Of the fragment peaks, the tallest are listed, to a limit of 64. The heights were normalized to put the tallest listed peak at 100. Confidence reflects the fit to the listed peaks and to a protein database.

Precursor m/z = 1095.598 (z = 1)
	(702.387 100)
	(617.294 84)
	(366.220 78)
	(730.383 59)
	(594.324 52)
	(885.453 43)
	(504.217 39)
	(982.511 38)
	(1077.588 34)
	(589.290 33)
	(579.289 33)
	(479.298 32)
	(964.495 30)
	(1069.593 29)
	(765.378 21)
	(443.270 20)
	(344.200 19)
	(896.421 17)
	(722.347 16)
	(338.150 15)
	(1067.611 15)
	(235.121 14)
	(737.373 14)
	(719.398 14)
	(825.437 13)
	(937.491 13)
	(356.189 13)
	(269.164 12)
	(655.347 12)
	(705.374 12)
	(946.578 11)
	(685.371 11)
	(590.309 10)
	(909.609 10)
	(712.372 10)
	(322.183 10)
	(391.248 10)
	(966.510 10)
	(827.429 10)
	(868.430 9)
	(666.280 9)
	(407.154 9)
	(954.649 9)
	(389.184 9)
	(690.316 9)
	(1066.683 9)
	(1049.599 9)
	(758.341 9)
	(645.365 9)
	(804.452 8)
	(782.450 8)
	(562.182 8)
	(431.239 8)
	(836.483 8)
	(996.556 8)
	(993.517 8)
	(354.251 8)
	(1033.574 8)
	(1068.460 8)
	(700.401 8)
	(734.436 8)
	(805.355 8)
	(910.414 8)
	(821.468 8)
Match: IPYQDLPHL (99%)
Mods: none
Molecular formula: C52H78N12O14
From protein: Monoglyceride lipase (MGLL, Q99685)
Position in protein: 14-22
Observed mass: 1094.591 Da
Stretches of unproven order: Y3-Q4
Ions assigned: y2 at 269.16, y3 at 366.22, y4 at 479.30, y5 at 594.32, y7 at 885.45, y8 at 982.51, b5 at 617.29, b6 at 730.38, b7 at 827.43, b8 at 964.50, y6-NH3 at 705.37, y7-NH3 at 868.43, b6-H2O at 712.37, a6 at 702.39, precursor-H2O at 1077.59, int PH at 235.12, int PYQ at 389.18, int YQD at 407.15, int PYQD at 504.22

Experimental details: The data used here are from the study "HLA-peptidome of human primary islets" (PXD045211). The analysed material came from Homo sapiens. Experimental condition: material: pancreatic islets; clinical group: non-diabetic donor; treatment: none (untreated); extract: HLA class I-bound peptides (W6/32 immunoprecipitation). No protease digestion was performed before the peptides were measured. Mass spectrometer used: timsTOF SCP.